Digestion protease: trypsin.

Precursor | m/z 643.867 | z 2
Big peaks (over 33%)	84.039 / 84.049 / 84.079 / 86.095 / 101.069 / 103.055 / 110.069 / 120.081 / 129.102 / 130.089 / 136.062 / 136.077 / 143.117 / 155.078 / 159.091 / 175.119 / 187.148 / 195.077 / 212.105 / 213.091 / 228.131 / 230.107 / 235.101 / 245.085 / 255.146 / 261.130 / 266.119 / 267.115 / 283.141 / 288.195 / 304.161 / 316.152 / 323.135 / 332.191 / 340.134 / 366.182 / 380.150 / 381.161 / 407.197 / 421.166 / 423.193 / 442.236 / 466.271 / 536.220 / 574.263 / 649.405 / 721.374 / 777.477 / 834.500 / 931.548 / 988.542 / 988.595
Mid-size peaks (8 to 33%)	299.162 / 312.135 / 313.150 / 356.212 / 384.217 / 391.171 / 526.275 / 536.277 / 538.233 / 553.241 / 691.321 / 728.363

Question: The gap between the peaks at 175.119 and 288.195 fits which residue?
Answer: Gap of 113.076 observed, consistent with residue mass 113.084 for leucine or isoleucine (L/I).

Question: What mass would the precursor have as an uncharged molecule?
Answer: It comes to 1285.719 Da, via (m/z − 1.00728) × 2.

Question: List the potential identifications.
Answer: GLQGPGGATLFLR
ID confidence: firm, 99%

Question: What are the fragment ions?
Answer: y1 +R 175.119, y2 +L 288.195, y5 +TLF 649.405, y7 +GA 777.477, y8 +G 834.500, y9 +P 931.548, y9++ 466.271, y10 +G 988.542, b3 +GLQ 299.162, b9-H2O 721.374, a2 143.117, GPG internal 212.105, QGP internal 283.141, Imm-L/I 86.095, Imm-Q 101.069, Imm-F 120.081

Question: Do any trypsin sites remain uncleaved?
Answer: No missed sites.

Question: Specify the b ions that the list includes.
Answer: b3.

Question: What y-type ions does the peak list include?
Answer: y1, y2, y5, y7, y8, y9 and y10.